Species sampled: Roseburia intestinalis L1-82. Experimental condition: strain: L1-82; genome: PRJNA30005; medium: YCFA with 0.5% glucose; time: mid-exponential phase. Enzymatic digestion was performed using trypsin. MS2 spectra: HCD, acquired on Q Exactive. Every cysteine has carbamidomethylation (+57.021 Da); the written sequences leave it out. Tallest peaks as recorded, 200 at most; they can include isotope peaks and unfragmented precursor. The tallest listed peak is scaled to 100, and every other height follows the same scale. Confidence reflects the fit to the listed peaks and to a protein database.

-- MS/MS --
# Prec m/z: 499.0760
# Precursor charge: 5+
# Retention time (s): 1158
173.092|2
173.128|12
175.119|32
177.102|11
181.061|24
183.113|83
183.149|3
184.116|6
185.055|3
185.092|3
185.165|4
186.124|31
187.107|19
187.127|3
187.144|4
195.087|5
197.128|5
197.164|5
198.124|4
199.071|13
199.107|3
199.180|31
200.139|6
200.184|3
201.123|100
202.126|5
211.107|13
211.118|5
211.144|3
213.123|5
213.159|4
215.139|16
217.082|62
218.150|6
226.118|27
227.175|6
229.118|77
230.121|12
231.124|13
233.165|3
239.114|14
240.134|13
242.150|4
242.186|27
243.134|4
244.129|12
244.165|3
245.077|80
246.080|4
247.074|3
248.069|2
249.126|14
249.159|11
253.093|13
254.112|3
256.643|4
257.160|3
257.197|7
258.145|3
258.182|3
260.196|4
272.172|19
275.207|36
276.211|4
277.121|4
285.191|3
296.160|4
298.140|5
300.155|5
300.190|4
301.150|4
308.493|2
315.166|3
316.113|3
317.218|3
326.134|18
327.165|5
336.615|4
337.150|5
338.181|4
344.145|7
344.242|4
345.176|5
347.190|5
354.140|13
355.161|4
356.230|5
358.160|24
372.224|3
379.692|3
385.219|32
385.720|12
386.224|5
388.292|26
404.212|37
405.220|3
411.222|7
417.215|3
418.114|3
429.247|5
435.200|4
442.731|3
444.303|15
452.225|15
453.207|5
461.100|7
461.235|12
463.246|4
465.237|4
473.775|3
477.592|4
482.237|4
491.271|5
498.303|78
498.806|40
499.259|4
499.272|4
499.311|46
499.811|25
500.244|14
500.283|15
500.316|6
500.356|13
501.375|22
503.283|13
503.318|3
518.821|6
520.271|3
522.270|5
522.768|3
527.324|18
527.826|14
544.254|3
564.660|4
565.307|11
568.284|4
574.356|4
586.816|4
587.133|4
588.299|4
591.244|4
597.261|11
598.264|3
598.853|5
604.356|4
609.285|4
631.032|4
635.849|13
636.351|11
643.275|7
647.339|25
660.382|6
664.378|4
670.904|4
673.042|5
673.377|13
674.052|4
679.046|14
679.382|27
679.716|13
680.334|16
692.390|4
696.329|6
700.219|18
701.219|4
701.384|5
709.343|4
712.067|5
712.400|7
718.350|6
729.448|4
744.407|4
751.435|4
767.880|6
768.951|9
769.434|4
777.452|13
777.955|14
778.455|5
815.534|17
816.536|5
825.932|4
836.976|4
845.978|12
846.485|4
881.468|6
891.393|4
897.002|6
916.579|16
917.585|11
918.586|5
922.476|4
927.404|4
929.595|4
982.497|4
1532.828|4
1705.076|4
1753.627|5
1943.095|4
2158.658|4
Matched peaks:
275.207  y2
388.292  y3
501.375  y4
344.242  y6²⁺
815.534  y8
916.579  y9
527.324  y10²⁺
777.452  y15²⁺
845.978  y16²⁺
631.032  y18³⁺
679.046  y20³⁺
712.067  y21³⁺
229.118  b2
358.160  b3
257.197  y2-H2O
258.182  y2-NH3
836.976  y16-H2O²⁺
211.107  b2-H2O
201.123  a2
226.118  internal-VGS-H2O
240.134  internal-VTG-H2O
244.129  internal-VGS
258.145  internal-VTG
300.190  internal-SVL
315.166  internal-GASV
326.134  internal-DEV-H2O
338.181  internal-VTH
344.145  internal-DEV
345.176  internal-GSVT
354.140  internal-THD
453.207  internal-VTHD
202.126  a2 iso1
230.121  b2 iso1
276.211  y2 iso1
527.826  y10²⁺ iso1
679.382  y20³⁺ iso1
679.716  y20³⁺ iso2
712.400  y21³⁺ iso1
777.955  y15²⁺ iso1
778.455  y15²⁺ iso2
816.536  y8 iso1
846.485  y16²⁺ iso1
917.585  y9 iso1
918.586  y9 iso2
Plausible peptides: {"LDEVGSVTHDVTGKHTGASVLLKK": 0.90}
Modified residues: none | Elemental formula: C108H183N31O36 | Calculated monoisotopic mass: 2490.3442 Da | Mass error: -0.2 ppm | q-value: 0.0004 | From protein: Small ribosomal subunit protein uS5 (rpsE, C7GCY7) | Taxon: Roseburia intestinalis | Observed mass: 2490.344 Da | Order not shown by the fragments: L1-D2, G5-S6, V7-T8, D10-K14, G17-A18, S19-V20